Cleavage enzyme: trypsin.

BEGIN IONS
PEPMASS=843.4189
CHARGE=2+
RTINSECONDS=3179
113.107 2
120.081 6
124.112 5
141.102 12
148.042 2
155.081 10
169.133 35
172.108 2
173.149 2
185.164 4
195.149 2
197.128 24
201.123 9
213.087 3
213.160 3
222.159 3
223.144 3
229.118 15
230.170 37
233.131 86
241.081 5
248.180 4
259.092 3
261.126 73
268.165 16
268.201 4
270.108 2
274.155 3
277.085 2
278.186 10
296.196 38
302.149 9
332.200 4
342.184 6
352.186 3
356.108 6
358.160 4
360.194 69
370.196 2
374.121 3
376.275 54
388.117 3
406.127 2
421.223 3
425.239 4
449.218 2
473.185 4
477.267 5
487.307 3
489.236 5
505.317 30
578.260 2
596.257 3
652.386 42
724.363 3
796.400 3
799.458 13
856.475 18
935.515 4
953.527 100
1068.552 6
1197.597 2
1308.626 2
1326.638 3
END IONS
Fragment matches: y1 +K(tmt) 376.275 | y2 +E 505.317 | y3 +F 652.386 | y4 +F 799.458 | y5 +G 856.475 | y6 +P 953.527 | y6^2 477.267 | y7 +D 1068.552 | y8 +E 1197.597 | y9 +E 1326.638 | b2 +M(ox)L 261.126 | b3 +V 360.194 | b4 +E 489.236 | y2-18 487.307 | y6-18 935.515 | y9-18 1308.626 | b2-64 197.128 | b3-64 296.196 | b3-18 342.184 | b4-64 425.239 | a2 233.131 | a3 332.200 | int(PG) 155.081 | int(LV-28) 185.164 | int(VE-28) 201.123 | int(DP) 213.087 | int(LV) 213.160 | int(VE) 229.118 | int(EE-18) 241.081 | int(EE) 259.092 | int(DPG) 270.108 | int(PGF) 302.149 | int(EED-18) 356.108 | int(VEE) 358.160 | int(EED) 374.121 | int(PGFF) 449.218 | int(VEED) 473.185 | int(PGFFE) 578.260 | imm. F 120.081 | whole tag 230.170
Peptide: M(ox)LVEEDPGFFEK(tmt) [0.99]
Elemental formula: C74[13C]4H117N14[15N]O24S | Explained intensity: 85% | Bonds covered: 10 of 11 | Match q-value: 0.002 | Measured neutral mass: 1684.823 Da | Stretches of unproven order: M1-L2